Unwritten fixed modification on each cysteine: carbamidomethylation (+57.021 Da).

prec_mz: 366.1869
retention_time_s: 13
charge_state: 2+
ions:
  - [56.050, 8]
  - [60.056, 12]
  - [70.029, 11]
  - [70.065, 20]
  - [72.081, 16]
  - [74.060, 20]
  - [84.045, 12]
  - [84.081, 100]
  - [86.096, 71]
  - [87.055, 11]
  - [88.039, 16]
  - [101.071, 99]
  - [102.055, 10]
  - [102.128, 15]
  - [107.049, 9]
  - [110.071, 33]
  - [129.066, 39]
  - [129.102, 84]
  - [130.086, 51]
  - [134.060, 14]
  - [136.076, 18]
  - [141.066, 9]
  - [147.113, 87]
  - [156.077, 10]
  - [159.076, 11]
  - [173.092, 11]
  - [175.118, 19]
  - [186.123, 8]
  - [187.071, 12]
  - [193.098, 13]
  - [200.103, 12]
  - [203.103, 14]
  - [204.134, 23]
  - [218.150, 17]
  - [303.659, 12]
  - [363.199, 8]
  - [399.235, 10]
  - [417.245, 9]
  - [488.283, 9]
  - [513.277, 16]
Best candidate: GADAAQAK [98%]
PTMs: none | Elemental formula: C29H50N10O12 | Monoisotopic mass: 730.3610 Da | Error: -2.3 ppm | Matched intensity: 54% | Bonds covered: 5 of 7 | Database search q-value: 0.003 | From protein: Polypeptide N-acetylgalactosaminyltransferase 2 (GALNT2, Q10471) | Organism: Homo sapiens | Precursor neutral mass: 730.359 Da | Stretches of unproven order: G1-A2, A5-Q6
Matched peaks:
- immonium Q-17, 84.05
- immonium K-17, 84.08
- immonium D, 88.04
- a2, 101.07
- b2, 129.07
- y1-18, 129.10
- y1-17, 130.09
- y1, 147.11
- y2, 218.15
- y4-18, 399.24
- y4, 417.25
- y5, 488.28

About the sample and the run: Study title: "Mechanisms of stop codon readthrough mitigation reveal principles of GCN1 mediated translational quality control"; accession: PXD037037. The study covers Caenorhabditis elegans and Homo sapiens. Digestion: trypsin. The instrument in this experiment was Q Exactive HF; ions were fragmented by HCD.